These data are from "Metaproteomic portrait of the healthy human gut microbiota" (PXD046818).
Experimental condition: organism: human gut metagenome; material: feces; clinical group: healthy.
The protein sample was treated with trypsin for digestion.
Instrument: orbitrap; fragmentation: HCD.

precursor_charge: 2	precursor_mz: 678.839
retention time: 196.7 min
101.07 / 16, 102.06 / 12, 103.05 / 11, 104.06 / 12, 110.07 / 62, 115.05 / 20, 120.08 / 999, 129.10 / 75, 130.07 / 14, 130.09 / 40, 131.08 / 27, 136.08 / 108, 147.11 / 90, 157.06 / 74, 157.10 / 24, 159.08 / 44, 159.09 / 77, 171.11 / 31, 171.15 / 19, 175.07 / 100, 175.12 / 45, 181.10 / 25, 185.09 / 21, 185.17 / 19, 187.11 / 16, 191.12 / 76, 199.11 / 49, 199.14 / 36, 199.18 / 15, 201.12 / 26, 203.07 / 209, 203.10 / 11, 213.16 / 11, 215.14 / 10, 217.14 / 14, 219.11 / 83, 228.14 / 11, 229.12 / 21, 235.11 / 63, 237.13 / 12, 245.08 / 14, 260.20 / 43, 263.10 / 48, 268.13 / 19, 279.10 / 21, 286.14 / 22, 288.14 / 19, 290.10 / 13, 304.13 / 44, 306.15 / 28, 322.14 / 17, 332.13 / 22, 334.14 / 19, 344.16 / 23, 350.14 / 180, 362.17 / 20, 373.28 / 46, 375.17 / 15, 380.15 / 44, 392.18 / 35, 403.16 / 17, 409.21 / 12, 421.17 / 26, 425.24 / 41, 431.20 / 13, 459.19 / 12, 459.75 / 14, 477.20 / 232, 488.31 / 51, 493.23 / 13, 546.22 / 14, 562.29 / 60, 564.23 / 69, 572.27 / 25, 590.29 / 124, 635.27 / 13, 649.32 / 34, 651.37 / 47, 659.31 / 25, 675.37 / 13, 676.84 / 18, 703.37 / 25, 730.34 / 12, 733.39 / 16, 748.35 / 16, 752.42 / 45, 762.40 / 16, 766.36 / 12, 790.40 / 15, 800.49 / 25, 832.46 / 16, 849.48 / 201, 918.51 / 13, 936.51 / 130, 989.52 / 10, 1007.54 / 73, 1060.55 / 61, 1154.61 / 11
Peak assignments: 147.11 = y1 +K | 260.20 = y2 +I | 373.28 = y3 +L | 488.31 = y4 +D | 651.37 = y5 +Y | 752.42 = y6 +T | 849.48 = y7 +P | 425.24 = y7^2+ | 936.51 = y8 +S | 1007.54 = y9 +A | 1154.61 = y10 +F | 203.07 = b2 +SD | 350.14 = b3 +F | 421.17 = b4 +A | 129.10 = y1-H2O | 130.09 = y1-NH3 | 459.75 = y8-H2O^2+ | 332.13 = b3-H2O | 403.16 = b4-H2O | 175.07 = a2 | 322.14 = a3 | 131.08 = int. AS-CO | 157.10 = int. SP-CO | 159.08 = int. AS | 171.11 = int. PT-CO | 181.10 = int. PT-H2O | 185.09 = int. SP | 191.12 = int. FA-CO | 199.11 = int. PT | 201.12 = int. DL-CO | 219.11 = int. FA | 229.12 = int. DL | 235.11 = int. DF-CO | 263.10 = int. DF | 268.13 = int. SPT-H2O | 279.10 = int. YD | 286.14 = int. SPT | 288.14 = int. FAS-H2O | 306.15 = int. FAS | 334.14 = int. DFA | 380.15 = int. TYD | 392.18 = int. YDL | 477.20 = int. PTYD | 493.23 = int. TYDL | 590.29 = int. PTYDL | 703.37 = int. PTYDLI | 120.08 = imm. F | 136.08 = imm. Y
Candidate peptides: {"SDFASPTYDLIK": "99%"}
PTMs: none
Formula: C62H93N13O21
Matched intensity: 76%
Neutral mass: 1355.663 Da
Termini: one end was not made by the enzyme
Residues the ladder does not order: S1-D2